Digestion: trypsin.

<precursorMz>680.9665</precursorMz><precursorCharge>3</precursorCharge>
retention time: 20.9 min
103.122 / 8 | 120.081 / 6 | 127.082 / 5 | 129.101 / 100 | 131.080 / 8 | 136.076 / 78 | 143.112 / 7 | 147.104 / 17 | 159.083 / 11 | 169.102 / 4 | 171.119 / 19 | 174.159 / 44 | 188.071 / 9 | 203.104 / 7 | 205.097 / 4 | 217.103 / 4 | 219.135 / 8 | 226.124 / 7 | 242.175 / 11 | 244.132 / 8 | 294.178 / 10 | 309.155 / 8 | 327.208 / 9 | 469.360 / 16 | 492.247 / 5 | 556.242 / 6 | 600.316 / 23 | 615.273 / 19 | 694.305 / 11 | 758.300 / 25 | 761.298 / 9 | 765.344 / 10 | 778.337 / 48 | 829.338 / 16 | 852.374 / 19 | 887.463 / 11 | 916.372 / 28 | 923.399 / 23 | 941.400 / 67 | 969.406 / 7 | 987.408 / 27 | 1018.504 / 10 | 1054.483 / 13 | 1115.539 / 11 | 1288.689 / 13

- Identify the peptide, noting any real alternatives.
  KQDNEYYIASASDM[+15.9949]DFK
Confidence in the match: 99%

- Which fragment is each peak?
  129.101 y1-H2O | 136.076 Y immonium | 941.400 b7 | 778.337 b6 | 916.372 y8 | 987.408 y9 | 758.300 y6 | 615.273 b5 | 852.374 y8-CH4SO | 829.338 y7 | 1054.483 b8 | 694.305 y6-CH4SO | 294.178 y2 | 765.344 y7-CH4SO | 969.406 y9-H2O | 120.081 b2-H2O++ | 556.242 y4 | 492.247 y4-CH4SO

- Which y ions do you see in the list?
  y2, y4, y6, y7, y8 and y9.

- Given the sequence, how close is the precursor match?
  That is an error of -0.3 ppm, since the calculated m/z is 680.9667.

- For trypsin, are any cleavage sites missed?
  No cut occurred after K1, so the count is 1.

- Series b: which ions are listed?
  b5, b6, b7 and b8.